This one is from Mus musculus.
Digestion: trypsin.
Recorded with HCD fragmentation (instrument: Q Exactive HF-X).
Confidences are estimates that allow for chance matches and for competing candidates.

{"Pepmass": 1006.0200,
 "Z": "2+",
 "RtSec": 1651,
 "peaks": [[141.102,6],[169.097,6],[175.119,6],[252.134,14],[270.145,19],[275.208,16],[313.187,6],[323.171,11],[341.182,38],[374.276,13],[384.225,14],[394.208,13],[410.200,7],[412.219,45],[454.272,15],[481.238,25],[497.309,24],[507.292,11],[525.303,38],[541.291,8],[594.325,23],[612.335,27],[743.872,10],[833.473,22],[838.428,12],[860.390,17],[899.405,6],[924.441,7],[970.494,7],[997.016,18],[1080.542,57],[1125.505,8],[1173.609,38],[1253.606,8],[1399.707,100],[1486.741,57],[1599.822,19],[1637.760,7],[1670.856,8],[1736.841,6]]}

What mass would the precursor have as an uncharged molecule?
Taking the proton mass 1.00728 off the m/z and then multiplying by 2 gives 2010.025 Da.

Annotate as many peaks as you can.
y2 at 275.208 | y3 at 374.276 | y7 at 833.473 | y10 at 1173.609 | y12 at 1399.707 | y13 at 1486.741 | y13(2+) at 743.872 | y14 at 1599.822 | y15 at 1670.856 | y18(2+) at 970.494 | b2 at 169.097 | b3 at 270.145 | b4 at 341.182 | b5 at 412.219 | b6 at 525.303 | b7 at 612.335 | b9 at 838.428 | b16 at 1637.760 | b17 at 1736.841 | b3-H2O at 252.134 | b4-H2O at 323.171 | b5-H2O at 394.208 | b6-H2O at 507.292 | b7-H2O at 594.325 | a2 at 141.102 | a4 at 313.187 | a5 at 384.225 | a6 at 497.309 | parent-H2O(2+) at 997.016

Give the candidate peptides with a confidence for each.
APTAALSPEPQDSKEDVKK (confidence 99%)

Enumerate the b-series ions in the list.
b2, b3, b4, b5, b6, b7, b9, b16 and b17.